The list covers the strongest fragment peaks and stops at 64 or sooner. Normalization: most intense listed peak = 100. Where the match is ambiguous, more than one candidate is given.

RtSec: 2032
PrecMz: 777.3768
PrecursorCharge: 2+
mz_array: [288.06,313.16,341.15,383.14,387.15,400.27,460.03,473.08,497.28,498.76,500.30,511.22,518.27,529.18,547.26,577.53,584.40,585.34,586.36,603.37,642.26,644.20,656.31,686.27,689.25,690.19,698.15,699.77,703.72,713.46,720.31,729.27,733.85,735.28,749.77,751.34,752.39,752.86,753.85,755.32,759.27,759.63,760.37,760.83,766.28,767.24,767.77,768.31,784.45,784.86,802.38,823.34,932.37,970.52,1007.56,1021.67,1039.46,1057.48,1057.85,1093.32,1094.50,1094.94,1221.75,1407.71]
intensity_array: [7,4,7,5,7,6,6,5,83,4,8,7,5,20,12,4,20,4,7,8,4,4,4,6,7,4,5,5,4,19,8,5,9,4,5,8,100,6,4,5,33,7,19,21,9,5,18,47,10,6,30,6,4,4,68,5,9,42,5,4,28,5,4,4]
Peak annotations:
ion	m/z
y4	400.27
y5 +P	497.28
y6 +S	584.40
y8 +PA	752.39
y11 +PSA	1007.56
y12 +S	1094.50
y16^2	733.85
b6	547.26
b7 +P	644.20
b9 +SA	802.38
b11 +PA	970.52
b12 +S	1057.48
y4-17	383.14
b4-18	313.16
b6-18	529.18
b8-18	713.46
b9-18	784.45
b12-18	1039.46
precursor-18^2	768.31
y6+i	585.34
First choice: SATAESPSAPASPPAGR (very high, 99%)
Monoisotopic mass: 1552.7481 Da | Precursor error: -5.9 ppm | Explained intensity: 63% | From protein: Phospholipid scramblase (AB1Y20_006901, A0AB34J160) | Taxon: Prymnesium parvum | Measured neutral mass: 1552.739 Da | Order not fixed by the main ion series: A2-E5, S8-A9, P10-A11, P14-R17

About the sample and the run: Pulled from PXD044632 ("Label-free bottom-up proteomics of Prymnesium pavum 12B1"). The sample comes from Prymnesium parvum. Conditions of this sample: strain: 12B1; material: lyophilized cell pellet; extract: tryptic peptides (urea/SDS lysate). The proteins were cleaved with trypsin. Instrument: Orbitrap Fusion, CID. Fragment masses are of low resolution, good to about 0.5 m/z.